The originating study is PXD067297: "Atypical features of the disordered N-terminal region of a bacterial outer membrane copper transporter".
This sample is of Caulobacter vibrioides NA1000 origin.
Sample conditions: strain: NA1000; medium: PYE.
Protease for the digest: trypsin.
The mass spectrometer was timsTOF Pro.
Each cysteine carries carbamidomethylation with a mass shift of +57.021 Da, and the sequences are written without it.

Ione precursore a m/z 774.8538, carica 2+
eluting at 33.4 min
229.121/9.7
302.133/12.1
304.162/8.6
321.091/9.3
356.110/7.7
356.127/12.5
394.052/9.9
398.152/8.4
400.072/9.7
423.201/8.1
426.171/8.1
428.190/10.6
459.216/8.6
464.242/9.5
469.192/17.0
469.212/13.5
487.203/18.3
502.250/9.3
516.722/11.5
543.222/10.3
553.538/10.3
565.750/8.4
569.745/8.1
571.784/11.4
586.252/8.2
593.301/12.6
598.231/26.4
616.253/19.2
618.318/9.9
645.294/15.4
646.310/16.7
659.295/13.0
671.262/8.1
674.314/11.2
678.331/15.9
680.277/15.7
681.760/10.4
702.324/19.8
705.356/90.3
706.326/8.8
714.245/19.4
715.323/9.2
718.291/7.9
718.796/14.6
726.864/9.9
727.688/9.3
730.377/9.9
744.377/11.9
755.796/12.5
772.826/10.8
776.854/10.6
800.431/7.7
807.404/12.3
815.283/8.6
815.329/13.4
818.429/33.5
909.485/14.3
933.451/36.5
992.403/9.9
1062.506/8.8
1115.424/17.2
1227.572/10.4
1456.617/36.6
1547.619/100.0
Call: EEDLEDLSNSIRE
Assignment confidence: confident, 99%
Precursor error: -1.3 ppm
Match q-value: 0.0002
Taxon: Caulobacter vibrioides
Measured neutral mass: 1547.693 Da
Stretches of unproven order: E1-L4, N9-I11, R12-E13
Labelled peaks: 304.162 y(2)+, 356.110 b(3)-H2O+, 469.192 b(4)-H2O+, 487.203 b(4)+, 598.231 b(5)-H2O+, 616.253 b(5)+, 618.318 y(5)+, 705.356 y(6)+, 800.431 y(7)-H2O+, 818.429 y(7)+, 933.451 y(8)+, 1062.506 y(9)+, 1115.424 b(10)-NH3+